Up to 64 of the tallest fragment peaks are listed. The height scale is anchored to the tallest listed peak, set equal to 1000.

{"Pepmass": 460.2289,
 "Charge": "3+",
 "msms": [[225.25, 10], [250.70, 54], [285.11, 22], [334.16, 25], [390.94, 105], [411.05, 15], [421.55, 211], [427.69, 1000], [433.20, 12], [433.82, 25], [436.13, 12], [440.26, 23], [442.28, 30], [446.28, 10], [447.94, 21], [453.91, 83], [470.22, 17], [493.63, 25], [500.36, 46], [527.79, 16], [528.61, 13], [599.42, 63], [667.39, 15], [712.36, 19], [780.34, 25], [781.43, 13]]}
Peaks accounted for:
| m/z | ion |
|---|---|
| 500.36 | y4 |
| 250.70 | y4^2 |
| 334.16 | y5^2 +S[Phospho] |
| 780.34 | y6 +L |
| 390.94 | y6^2 |
| 599.42 | b6 |
| 285.11 | y5-H3PO4^2 |
| 781.43 | b8-H3PO4 |
| 442.28 | a5 |
| 427.69 | precursor-H3PO4^3 |
Leading candidate: KGGNIELS[Phospho]PVER (confidence 90%)
PTMs: phosphorylation on S8 | Elemental formula: C55H96N17O22P | Calculated mass: 1377.6653 Da | Precursor mass error: -0.3 ppm | Backbone bonds with an ion: 3 of 11 | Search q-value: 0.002 | Precursor neutral mass: 1377.665 Da

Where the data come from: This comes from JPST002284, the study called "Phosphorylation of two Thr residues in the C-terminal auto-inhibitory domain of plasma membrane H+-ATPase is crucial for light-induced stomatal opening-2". The material is from Arabidopsis thaliana. Sample conditions: material: guard cell protoplasts; extract: phosphopeptide enrichment (HAMMOC titania). Protease used: trypsin. Note that the instrument was LTQ Orbitrap. Expect fragment mass errors of up to 0.5 m/z.